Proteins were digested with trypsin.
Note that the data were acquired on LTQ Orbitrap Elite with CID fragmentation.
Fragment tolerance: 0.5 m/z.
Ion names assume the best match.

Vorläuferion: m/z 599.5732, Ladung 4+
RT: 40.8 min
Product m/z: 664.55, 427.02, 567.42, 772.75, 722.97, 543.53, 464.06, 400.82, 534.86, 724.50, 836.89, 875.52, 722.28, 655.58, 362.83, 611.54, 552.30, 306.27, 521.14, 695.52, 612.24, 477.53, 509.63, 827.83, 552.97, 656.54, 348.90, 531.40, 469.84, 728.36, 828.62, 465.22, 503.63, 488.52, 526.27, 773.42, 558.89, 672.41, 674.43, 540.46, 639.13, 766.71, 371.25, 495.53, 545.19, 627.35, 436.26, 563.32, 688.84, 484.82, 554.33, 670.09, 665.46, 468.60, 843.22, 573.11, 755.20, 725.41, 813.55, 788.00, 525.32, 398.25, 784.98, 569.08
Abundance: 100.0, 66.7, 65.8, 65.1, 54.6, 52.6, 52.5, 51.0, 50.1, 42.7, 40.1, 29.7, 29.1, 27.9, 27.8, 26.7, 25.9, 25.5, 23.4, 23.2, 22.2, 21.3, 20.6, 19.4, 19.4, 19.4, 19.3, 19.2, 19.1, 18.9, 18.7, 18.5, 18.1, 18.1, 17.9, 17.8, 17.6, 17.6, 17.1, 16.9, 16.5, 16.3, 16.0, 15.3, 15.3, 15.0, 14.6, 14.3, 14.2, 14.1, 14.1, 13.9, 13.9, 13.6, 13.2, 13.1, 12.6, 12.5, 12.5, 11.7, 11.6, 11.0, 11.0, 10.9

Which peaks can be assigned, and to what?
* 400.82 = y10(3+)
* 427.02 = b7(2+)
* 477.53 = b8(2+)
* 534.86 = b9(2+)
* 611.54 = b5
* 664.55 = y11(2+)
* 724.50 = b6
* 725.41 = b6 iso1
* 772.75 = y13(2+)
* 836.89 = y14(2+)

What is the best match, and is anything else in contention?
RGHLFLQTDQPIYNPGQRVR (0.99)

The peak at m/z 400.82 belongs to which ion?
Assignment for m/z 400.82: y10(3+), i.e. the last 10 residues (PIYNPGQRVR), charge 3+.

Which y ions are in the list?
y10, y11, y13 and y14.